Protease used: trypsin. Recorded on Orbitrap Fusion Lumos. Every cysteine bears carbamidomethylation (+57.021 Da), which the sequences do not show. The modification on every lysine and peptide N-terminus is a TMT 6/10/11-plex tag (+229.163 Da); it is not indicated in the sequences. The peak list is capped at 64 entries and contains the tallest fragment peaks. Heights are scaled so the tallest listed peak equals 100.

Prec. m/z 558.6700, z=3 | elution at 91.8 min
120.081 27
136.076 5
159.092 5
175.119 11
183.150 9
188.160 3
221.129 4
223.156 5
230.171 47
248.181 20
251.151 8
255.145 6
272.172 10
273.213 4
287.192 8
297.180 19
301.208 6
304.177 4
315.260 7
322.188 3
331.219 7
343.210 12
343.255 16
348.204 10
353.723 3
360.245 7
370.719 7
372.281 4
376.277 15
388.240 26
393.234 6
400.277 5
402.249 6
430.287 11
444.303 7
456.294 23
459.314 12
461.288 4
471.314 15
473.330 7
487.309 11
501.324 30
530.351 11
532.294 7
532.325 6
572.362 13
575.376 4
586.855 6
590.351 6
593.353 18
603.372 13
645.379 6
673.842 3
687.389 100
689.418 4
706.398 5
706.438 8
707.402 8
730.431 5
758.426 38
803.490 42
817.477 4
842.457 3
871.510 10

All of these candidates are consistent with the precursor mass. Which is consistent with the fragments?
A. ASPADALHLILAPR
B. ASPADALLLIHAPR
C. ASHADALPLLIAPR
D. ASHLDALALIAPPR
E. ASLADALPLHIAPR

It is E, ASLADALPLHIAPR. Number of matched b and y ions: 7 for A, 10 for B, 7 for C, 5 for D and 17 for E.

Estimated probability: 0.99
Annotation: 175.119: y1, 272.172: y2, 343.210: y3, 456.294: y4, 593.353: y5, 297.180: y5(2+), 706.438: y6, 353.723: y6(2+), 803.490: y7, 402.249: y7(2+), 301.208: b1, 388.240: b2, 501.324: b3, 572.362: b4, 687.389: b5, 758.426: b6, 871.510: b7, 255.145: y2-NH3, 273.213: a1, 360.245: a2, 473.330: a3, 730.431: a6, 223.156: int LH-CO, 251.151: int LH, 322.188: int HIA, 348.204: int PLH, 461.288: int LPLH, 532.325: int PLHIA, 230.171: tag ion